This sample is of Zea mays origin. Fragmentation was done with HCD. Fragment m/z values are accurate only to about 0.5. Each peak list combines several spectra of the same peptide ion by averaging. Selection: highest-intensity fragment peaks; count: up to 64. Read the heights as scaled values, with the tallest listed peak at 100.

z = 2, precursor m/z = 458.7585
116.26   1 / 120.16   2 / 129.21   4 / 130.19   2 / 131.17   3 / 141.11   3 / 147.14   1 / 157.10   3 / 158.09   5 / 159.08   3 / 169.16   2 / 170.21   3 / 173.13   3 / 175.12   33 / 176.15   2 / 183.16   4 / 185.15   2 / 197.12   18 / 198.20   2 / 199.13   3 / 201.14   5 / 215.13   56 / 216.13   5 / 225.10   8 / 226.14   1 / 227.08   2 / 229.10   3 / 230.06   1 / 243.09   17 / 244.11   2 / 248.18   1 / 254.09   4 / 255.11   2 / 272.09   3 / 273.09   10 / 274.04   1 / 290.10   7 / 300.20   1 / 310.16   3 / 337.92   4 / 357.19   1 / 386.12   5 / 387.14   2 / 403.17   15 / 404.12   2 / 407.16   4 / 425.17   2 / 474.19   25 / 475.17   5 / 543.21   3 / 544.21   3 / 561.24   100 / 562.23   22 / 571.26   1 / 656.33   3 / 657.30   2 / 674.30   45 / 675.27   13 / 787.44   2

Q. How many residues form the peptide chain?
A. Number of residues: 8.

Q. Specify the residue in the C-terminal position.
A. Arginine (R)

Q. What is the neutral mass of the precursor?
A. M = (m/z − 1.00728) × 2 = 915.502 Da.

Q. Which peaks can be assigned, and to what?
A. 175.12 y1 | 290.10 y2 | 403.17 y3 | 474.19 y4 | 561.24 y5 | 674.30 y6 | 243.09 b2 | 157.10 y1-H2O | 158.09 y1-NH3 | 273.09 y2-NH3 | 386.12 y3-NH3 | 543.21 y5-H2O | 656.33 y6-H2O | 225.10 b2-H2O | 425.17 b4-H2O | 215.13 a2 | 404.12 y3 M+1 | 475.17 y4 M+1 | 562.23 y5 M+1 | 675.27 y6 M+1

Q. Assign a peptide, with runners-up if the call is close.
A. ELISAIDR
Assignment confidence: firm